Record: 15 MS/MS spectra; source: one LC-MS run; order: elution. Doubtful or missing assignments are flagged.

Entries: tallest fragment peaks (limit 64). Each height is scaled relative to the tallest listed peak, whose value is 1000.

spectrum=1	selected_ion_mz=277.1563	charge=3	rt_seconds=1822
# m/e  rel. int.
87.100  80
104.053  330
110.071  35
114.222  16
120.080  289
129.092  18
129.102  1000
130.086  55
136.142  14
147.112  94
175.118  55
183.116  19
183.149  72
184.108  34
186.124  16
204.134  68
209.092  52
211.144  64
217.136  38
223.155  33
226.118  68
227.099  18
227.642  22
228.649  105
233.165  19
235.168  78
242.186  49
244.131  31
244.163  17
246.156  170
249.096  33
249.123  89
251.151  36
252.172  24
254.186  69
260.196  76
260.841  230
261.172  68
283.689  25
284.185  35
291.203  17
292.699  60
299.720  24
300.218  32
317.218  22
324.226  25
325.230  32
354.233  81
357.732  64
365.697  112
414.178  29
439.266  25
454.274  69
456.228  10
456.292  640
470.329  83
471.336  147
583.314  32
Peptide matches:
1. VFEHIGK: confident, 99%
Observed mass: 828.447 Da
Explained peaks: 110.071 imm. H; 120.080 imm. F; 129.102 y1-H2O; 130.086 y1-NH3; 147.112 y1; 186.124 y2-H2O; 204.134 y2; 227.642 y4²⁺; 317.218 y3; 365.697 y6²⁺; 454.274 y4; 583.314 y5

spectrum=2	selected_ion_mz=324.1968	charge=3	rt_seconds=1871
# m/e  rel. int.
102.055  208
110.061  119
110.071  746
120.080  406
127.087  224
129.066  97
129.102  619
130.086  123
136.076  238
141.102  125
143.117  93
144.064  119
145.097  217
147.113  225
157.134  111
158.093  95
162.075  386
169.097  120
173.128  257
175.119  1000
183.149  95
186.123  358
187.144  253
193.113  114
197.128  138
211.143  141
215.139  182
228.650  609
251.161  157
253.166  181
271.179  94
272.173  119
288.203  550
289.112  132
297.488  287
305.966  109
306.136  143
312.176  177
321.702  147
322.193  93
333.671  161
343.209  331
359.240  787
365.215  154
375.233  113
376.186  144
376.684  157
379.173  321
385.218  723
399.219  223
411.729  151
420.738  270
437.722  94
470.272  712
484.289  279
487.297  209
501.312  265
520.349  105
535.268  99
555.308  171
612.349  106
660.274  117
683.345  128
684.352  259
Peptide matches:
1. LRDVQALR: confident, 99%
Protein match: Alpha-tocopherol transfer protein-like (Ttpal, G3I0S6)
Taxon: Cricetulus griseus
Observed mass: 969.569 Da
Explained peaks: 127.087 b2-NH3²⁺; 158.093 y1-NH3; 175.119 y1; 193.113 b3²⁺; 253.166 b2-NH3; 271.179 y2-NH3; 288.203 y2; 359.240 y3; 385.218 b3; 420.738 y7-NH3²⁺; 470.272 y4-NH3; 484.289 b4; 487.297 y4; 612.349 b5

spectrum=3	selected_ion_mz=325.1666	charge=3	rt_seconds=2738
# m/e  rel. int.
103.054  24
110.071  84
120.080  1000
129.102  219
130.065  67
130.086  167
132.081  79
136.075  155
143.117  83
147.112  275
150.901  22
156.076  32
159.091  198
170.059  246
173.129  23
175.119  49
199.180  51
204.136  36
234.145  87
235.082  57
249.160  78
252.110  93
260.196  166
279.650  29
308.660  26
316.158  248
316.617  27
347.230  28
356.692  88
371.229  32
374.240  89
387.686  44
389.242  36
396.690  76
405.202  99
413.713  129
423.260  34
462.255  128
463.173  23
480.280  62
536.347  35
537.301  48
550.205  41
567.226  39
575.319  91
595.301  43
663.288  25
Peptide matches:
1. FNHWELK: confident, 99%
Observed mass: 972.478 Da
Explained peaks: 110.071 imm. H; 120.080 imm. F; 129.102 y1-H2O; 130.086 y1-NH3; 147.112 y1; 159.091 imm. W; 252.110 internal-NH; 260.196 y2; 279.650 y4-NH3²⁺; 356.692 y5²⁺; 371.229 y3-H2O; 389.242 y3; 405.202 y6-NH3²⁺; 413.713 y6²⁺; 567.226 internal-NHWE; 575.319 y4

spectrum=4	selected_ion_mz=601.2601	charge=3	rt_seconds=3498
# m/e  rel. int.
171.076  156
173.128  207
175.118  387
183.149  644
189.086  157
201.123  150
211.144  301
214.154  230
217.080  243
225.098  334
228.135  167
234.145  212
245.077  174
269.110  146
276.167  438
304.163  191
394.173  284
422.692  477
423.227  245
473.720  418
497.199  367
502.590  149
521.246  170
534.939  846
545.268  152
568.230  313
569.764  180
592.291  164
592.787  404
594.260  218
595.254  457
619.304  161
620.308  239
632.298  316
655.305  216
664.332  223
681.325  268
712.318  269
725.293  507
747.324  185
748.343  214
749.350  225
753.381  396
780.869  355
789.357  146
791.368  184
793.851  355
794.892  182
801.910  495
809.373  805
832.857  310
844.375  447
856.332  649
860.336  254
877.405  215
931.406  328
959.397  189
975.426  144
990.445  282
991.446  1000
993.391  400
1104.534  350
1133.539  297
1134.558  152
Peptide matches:
1. HSVDELQHMMAEC(+57.02)SK: confident, 99%
Protein match: Carnitine O-palmitoyltransferase 2, mitochondrial (Cpt2, G3GTN3)
Taxon: Cricetulus griseus
Observed mass: 1800.758 Da
Explained peaks: 225.098 b2; 234.145 y2; 394.173 y3; 473.720 b8²⁺; 497.199 y8²⁺; 568.230 b5; 594.260 y5; 595.254 precursor-H2O³⁺; 681.325 b6; 725.293 y6; 791.368 b7-H2O; 809.373 b7; 832.857 y14²⁺; 856.332 y7; 993.391 y8

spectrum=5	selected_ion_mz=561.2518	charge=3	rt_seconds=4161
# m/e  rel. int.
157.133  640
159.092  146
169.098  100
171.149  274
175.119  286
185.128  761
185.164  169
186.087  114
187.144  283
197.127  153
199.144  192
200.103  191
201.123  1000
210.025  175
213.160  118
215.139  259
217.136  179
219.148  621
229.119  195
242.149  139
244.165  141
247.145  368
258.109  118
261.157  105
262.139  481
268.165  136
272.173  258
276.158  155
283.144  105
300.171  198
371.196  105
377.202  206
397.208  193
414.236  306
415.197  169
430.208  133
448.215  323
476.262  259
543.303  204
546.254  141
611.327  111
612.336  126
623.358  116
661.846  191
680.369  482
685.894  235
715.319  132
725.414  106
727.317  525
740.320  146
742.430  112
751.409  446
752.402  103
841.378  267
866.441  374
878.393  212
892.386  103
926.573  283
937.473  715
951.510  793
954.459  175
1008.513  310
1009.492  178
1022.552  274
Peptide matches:
1. DLGSMSHLTGYETDR: fairly confident, 90%
Protein match: Ubiquinone biosynthesis monooxygenase COQ6, mitochondrial (Coq6, A0A8C2QP73)
Taxon: Cricetulus griseus
Observed mass: 1680.734 Da
Explained peaks: 175.119 y1; 201.123 a2; 229.119 b2; 546.254 y9²⁺; 727.317 y13²⁺; 740.320 y6; 841.378 b8; 954.459 y8
Likely co-fragmented peptide: LAADAGTFLSR (2+, m/z 561.30): 185.128 b2; 680.369 y6; 751.409 y7; 937.473 y9; 1008.513 y10

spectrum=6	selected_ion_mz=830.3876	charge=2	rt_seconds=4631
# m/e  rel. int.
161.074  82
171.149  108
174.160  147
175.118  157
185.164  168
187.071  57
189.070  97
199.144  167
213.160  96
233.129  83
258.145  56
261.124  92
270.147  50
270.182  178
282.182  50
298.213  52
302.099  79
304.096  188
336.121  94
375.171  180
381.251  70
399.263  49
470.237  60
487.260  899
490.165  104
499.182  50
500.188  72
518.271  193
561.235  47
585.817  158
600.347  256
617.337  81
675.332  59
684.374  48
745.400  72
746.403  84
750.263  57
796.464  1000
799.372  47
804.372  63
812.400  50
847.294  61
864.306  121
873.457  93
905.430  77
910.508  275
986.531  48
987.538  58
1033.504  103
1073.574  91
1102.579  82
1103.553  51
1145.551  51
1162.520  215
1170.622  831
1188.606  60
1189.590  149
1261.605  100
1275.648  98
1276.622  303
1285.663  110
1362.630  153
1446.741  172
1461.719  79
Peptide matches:
1. GMDADPYNPVLPTNR: confident, 99%
Observed mass: 1658.761 Da
Explained peaks: 161.074 a2; 175.118 y1; 187.071 internal-DA; 189.070 b2; 233.129 internal-PY-CO; 261.124 internal-PY; 302.099 internal-DAD; 304.096 b3; 470.237 y4-NH3; 487.260 y4; 490.165 b5; 585.817 y10²⁺; 600.347 y5; 684.374 internal-PYNPVL; 750.263 b7; 796.464 y7; 847.294 b8-NH3; 864.306 b8; 910.508 y8; 1073.574 y9; 1170.622 y10; 1285.663 y11
Likely co-fragmented peptide: VIGLSSDLQQVGGASAR (2+, m/z 829.45): 213.160 b2; 270.182 b3; 518.271 y6; 617.337 y7; 873.457 y9; 986.531 y10

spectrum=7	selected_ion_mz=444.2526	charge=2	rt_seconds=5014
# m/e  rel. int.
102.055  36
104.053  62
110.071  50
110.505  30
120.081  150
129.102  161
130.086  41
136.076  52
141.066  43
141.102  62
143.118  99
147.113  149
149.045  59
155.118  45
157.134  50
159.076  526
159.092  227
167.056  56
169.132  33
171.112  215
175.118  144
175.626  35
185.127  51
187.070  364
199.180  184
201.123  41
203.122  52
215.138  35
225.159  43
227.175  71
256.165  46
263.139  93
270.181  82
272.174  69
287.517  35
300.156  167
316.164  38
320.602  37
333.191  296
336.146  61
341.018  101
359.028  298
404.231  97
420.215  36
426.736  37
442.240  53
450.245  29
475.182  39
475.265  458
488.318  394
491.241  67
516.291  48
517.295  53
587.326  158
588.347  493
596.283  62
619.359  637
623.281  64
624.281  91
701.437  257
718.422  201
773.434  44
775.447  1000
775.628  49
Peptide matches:
1. DALLAAWK: confident, 99%
Observed mass: 886.491 Da
Explained peaks: 129.102 y1-H2O; 130.086 y1-NH3; 147.113 y1; 159.076 a2; 159.092 imm. W; 187.070 b2; 256.165 internal-LAA; 300.156 b3; 316.164 y2-NH3; 333.191 y2; 404.231 y3; 475.265 y4; 588.347 y5; 701.437 y6
Likely co-fragmented peptide: IGVMSLIR (2+, m/z 444.77): 171.112 b2; 175.118 y1; 270.181 b3; 488.318 y4; 619.359 y5; 718.422 y6; 775.447 y7

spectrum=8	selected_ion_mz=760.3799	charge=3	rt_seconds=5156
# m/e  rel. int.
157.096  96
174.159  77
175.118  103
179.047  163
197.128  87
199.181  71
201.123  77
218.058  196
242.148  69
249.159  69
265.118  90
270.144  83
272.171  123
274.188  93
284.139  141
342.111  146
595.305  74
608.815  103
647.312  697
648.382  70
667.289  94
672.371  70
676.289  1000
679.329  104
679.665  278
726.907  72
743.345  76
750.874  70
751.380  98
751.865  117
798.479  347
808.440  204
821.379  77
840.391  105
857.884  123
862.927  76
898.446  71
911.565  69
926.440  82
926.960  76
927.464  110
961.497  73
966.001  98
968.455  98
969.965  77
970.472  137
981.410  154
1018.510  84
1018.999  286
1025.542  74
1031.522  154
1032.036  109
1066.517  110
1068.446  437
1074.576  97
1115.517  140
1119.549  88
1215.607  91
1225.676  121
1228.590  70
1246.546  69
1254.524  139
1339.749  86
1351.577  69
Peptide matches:
1. GC(+57.02)MDSIYLNGQELPLTSKPR: fairly confident, 90%
Observed mass: 2278.118 Da
Explained peaks: 175.118 y1; 218.058 b2; 272.171 y2; 726.907 y13²⁺; 798.479 y7; 808.440 y14²⁺; 911.565 y8; 966.001 y17²⁺; 1031.522 y18²⁺; 1225.676 y11

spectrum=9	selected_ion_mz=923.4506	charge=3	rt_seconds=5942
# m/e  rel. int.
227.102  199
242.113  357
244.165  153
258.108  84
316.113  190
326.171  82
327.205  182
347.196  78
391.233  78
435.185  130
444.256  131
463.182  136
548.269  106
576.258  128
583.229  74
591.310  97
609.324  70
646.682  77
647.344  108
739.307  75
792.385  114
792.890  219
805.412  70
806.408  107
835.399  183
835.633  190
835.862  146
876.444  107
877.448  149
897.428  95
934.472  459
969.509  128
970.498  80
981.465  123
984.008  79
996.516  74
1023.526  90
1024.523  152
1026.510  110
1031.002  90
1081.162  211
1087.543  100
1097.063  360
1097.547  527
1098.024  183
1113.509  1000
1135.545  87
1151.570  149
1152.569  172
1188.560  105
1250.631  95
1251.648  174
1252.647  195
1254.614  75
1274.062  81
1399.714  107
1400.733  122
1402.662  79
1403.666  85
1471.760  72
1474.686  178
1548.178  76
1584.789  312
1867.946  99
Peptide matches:
1. AEDFLPEVPSVPENLEDSKEVPTAR: fairly confident, 90%
Observed mass: 2767.330 Da
Explained peaks: 316.113 b3; 326.171 internal-PEV; 435.185 a4; 444.256 y4; 463.182 b4; 548.269 a5; 576.258 b5; 609.324 internal-PEVPSV; 792.890 y14²⁺; 877.448 y16-NH3²⁺; 934.472 y17²⁺; 984.008 y18²⁺; 1097.063 y20²⁺; 1113.509 b20²⁺; 1584.789 y14; 1867.946 y17

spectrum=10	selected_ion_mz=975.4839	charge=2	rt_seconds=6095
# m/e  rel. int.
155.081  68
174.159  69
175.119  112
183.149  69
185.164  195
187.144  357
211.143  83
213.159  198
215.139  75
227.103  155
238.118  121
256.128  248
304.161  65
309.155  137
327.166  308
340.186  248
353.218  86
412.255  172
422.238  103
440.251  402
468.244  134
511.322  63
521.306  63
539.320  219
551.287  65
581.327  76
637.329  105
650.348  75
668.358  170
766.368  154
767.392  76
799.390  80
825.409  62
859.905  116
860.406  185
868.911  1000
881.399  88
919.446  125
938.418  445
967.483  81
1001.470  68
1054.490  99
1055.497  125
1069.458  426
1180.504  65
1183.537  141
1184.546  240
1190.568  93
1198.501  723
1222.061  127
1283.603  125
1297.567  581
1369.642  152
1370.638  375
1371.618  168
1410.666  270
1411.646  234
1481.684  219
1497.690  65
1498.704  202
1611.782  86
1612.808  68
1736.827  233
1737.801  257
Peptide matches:
1. LPELQSVETELC(+57.02)YNVR: fairly confident, 90%
Observed mass: 1948.953 Da
Explained peaks: 175.119 y1; 183.149 a2; 211.143 b2; 340.186 b3; 551.287 y4; 581.327 b5; 650.348 b6-H2O; 668.358 b6; 1054.490 y8; 1055.497 y8 isotope; 1183.537 y9; 1369.642 y11; 1497.690 y12
Likely co-fragmented peptide: TIPGTALVEMGDEYAVER (2+, m/z 975.98): 215.139 b2; 304.161 y2; 637.329 y5; 766.368 y6; 881.399 y7; 938.418 y8; 1069.458 y9; 1198.501 y10; 1297.567 y11; 1481.684 y13

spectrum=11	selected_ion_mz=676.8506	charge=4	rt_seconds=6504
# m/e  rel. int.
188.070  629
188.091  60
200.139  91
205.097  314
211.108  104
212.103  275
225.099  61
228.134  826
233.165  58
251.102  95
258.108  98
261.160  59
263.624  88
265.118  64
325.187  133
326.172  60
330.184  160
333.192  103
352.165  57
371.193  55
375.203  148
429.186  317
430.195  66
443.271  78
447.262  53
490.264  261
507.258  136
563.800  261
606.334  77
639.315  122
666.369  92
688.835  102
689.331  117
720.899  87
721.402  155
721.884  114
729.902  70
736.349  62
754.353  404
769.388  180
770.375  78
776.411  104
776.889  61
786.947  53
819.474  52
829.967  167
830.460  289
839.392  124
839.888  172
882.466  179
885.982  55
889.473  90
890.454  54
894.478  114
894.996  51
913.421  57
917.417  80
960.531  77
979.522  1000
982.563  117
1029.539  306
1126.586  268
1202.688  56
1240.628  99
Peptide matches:
1. HSFGPLDYESLQQELALKDTVWK: fairly confident, 90%
Protein match: glutaminase (A0A8C2M5D0)
Taxon: Cricetulus griseus
Observed mass: 2703.373 Da
Explained peaks: 225.099 b2; 263.624 b5²⁺; 326.172 internal-PLD; 333.192 y2; 371.193 internal-QEL; 429.186 b4; 639.315 b6; 720.899 y12-H2O²⁺; 721.402 y12-NH3²⁺; 729.902 y12²⁺; 736.349 b7-H2O; 754.353 b7; 829.967 y14²⁺; 885.982 y15-NH3²⁺; 894.478 y15²⁺; 917.417 b8; 1202.688 y10; 1240.628 y21²⁺

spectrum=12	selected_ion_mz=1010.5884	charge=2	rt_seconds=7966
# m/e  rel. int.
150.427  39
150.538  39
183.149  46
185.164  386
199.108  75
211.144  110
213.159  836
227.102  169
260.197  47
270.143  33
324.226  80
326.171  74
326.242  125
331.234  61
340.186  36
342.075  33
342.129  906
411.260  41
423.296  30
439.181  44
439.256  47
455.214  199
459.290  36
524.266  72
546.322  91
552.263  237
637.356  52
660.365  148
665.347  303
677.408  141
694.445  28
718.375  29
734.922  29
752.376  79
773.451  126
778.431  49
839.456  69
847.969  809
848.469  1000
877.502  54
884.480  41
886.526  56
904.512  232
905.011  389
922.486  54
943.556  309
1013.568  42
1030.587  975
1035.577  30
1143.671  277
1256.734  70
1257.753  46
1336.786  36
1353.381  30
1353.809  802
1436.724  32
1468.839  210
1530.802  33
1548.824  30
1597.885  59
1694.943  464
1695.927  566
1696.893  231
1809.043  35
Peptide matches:
1. VLLPEDPLISGLLNSQALK: confident, 99%
Observed mass: 2019.162 Da
Explained peaks: 183.149 internal-LP-CO; 185.164 a2; 199.108 internal-PE-CO; 211.144 internal-LP; 213.159 b2; 227.102 internal-PE; 260.197 y2; 324.226 internal-LLP; 326.171 internal-DPL; 326.242 b3; 331.234 y3; 340.186 internal-LPE; 342.129 internal-PED; 411.260 internal-PLIS; 423.296 b4; 439.181 internal-PEDP; 439.256 internal-DPLI; 455.214 internal-LPED; 459.290 y4; 546.322 y5; 552.263 internal-PEDPL; 660.365 y6; 665.347 internal-PEDPLI; 677.408 y13²⁺; 734.922 y14²⁺; 773.451 y7; 839.456 y16-NH3²⁺; 847.969 y16²⁺; 848.469 y16²⁺ isotope; 877.502 b8; 886.526 y8; 904.512 y17²⁺; 905.011 y17²⁺ isotope; 943.556 y9; 1013.568 y10-NH3; 1030.587 y10; 1143.671 y11; 1336.786 y13-NH3; 1353.809 y13; 1468.839 y14; 1597.885 y15; 1694.943 y16

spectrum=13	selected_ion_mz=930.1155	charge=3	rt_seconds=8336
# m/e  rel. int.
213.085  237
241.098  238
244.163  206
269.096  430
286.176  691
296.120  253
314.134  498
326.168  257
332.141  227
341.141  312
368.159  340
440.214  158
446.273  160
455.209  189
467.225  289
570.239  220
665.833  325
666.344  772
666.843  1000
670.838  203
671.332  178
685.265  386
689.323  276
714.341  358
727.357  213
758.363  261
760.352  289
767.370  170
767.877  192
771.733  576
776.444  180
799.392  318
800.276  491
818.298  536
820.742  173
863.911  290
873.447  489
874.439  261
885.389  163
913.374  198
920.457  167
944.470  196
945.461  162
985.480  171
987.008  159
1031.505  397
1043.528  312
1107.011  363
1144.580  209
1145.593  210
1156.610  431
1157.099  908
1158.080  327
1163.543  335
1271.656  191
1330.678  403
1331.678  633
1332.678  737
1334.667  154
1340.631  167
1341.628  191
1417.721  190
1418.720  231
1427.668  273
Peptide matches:
1. DEGAQLLC(+57.02)ESLLEPGC(+57.02)QLESLWIK: tentative, 60%
Observed mass: 2787.325 Da
Explained peaks: 446.273 y3; 665.833 y11²⁺; 727.357 b7; 1031.505 y17²⁺; 1144.580 y19²⁺; 1330.678 y11; 1331.678 y11 isotope; 1332.678 y11 2nd isotope

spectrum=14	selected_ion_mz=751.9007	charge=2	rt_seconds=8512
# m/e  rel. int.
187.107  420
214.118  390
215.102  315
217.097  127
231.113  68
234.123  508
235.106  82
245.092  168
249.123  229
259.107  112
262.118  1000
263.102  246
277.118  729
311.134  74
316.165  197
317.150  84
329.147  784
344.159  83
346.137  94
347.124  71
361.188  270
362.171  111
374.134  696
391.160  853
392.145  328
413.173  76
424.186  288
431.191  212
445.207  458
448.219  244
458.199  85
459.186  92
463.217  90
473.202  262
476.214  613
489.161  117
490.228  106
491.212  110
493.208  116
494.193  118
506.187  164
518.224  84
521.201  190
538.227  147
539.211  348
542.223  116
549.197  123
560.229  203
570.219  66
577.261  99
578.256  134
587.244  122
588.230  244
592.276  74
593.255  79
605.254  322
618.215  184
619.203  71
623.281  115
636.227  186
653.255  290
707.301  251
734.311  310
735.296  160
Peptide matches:
1. (+42.01)-GLYAAAAAVLAGAEGR: tentative, 55%
Observed mass: 1501.787 Da
Explained peaks: 344.159 y3-NH3; 361.188 y3

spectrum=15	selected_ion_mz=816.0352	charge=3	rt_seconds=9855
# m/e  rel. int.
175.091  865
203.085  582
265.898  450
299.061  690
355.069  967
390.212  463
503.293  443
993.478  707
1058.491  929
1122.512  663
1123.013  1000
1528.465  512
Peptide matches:
1. AMEEFEDREGWEYASLIGWK: tentative, 60%
Observed mass: 2445.084 Da
Explained peaks: 175.091 a2; 203.085 b2; 390.212 y3; 503.293 y4; 993.478 y16²⁺; 1122.512 y18²⁺; 1123.013 y18²⁺ isotope

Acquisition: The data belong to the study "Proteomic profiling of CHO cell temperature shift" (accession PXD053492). Source organism: Cricetulus griseus. Digestion enzyme: trypsin. Mass spectrometer Orbitrap Eclipse, fragmentation HCD.